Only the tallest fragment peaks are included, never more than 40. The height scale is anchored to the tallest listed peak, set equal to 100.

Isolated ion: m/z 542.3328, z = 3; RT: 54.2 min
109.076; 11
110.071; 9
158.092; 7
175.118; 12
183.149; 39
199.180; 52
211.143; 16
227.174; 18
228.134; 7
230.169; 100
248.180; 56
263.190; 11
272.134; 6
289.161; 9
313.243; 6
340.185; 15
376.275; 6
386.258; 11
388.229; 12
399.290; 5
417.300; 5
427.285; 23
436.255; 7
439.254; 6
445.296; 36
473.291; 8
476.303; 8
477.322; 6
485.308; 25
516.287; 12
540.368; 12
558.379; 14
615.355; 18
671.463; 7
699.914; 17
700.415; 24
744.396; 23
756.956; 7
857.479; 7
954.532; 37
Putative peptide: ILSK[+229.1629]PIEVQVGGR - 0.99
Organism: Mus musculus; Observed mass: 1623.977 Da; Residues the ladder does not order: S3-K4
Peak annotations: y1-NH3 (158.092), y1 (175.118), a2 (199.180), b2 (227.174), intact tag (230.169), y3-NH3 (272.134), y3 (289.161), int(PIE) (340.185), y4 (388.229), int(PIEV) (439.254), y5 (516.287), int(LSK[+229.1629]-H2O) (540.368), int(LSK[+229.1629]) (558.379), y6 (615.355), b4 (671.463), y11++ (699.914), y11++ iso1 (700.415), y7 (744.396), y8 (857.479), y9 (954.532)

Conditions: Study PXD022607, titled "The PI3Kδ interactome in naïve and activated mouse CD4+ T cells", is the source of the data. Sample: Mus musculus. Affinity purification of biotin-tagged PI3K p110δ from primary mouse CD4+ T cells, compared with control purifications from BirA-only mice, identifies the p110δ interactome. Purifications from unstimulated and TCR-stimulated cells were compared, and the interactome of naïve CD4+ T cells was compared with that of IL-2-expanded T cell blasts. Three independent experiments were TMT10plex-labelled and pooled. Recorded for this sample: material: CD4+ T cell blasts; extract: streptavidin affinity purification; mixed: p110δ-AviTag vs control pull-down, unstimulated vs TCR-stimulated. Proteolysis: trypsin. The measurements used Q Exactive Plus as the mass spectrometer and HCD for fragmentation.